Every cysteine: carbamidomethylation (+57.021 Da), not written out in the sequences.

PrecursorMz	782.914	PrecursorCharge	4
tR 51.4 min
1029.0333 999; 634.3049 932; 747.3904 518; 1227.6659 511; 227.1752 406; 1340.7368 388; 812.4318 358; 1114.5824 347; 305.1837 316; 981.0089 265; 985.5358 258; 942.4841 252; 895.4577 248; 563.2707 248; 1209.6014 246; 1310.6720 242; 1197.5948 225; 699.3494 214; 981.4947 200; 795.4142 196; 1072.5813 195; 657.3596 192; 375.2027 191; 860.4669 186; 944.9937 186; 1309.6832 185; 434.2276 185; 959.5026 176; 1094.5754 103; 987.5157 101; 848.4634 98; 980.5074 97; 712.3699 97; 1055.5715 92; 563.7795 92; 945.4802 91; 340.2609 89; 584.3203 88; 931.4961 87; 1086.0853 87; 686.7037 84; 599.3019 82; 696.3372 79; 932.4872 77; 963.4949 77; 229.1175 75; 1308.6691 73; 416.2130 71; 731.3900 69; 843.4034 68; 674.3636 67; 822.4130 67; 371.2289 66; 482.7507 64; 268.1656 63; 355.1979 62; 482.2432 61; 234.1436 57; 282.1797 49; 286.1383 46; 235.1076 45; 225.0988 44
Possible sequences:
#1 VEGLWNLFLPAVSGLSHVDYALIAEETGK	99%
Modified residues: none | Elemental formula: C145H222N34O43 | Monoisotopic mass: 3127.6230 Da | Taxon: Homo sapiens
What each peak is:
ion	m/z
internal SH	225.0988
internal LI	227.1752
b2	229.1175
internal YA	235.1076
internal PAV	268.1656
internal LPA	282.1797
b3	286.1383
y3	305.1837
internal PAVS	355.1979
internal NLF	375.2027
y4-H2O	416.2130
y4	434.2276
y5	563.2707
y6	634.3049
b6	699.3494
y7	747.3904
b7-NH3	795.4142
b7	812.4318
y8	860.4669
y17++	895.4577
y9	931.4961
b8-NH3	942.4841
y18++	944.9937
b8	959.5026
y19++	980.5074
y20++	1029.0333
b9-NH3	1055.5715
b9	1072.5813
y10	1094.5754
y11	1209.6014
y12	1308.6691

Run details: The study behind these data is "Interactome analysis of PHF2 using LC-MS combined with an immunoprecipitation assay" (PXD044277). Derived from Homo sapiens. Sample details: strain: HepG2; material: cells; genotype: overexpression of Flag/SBP-tagged PHF2; extract: streptavidin affinity pull-down; treatment: bait: Flag/SBP-PHF2. Cleavage enzyme: trypsin. Measured on Q Exactive (HCD).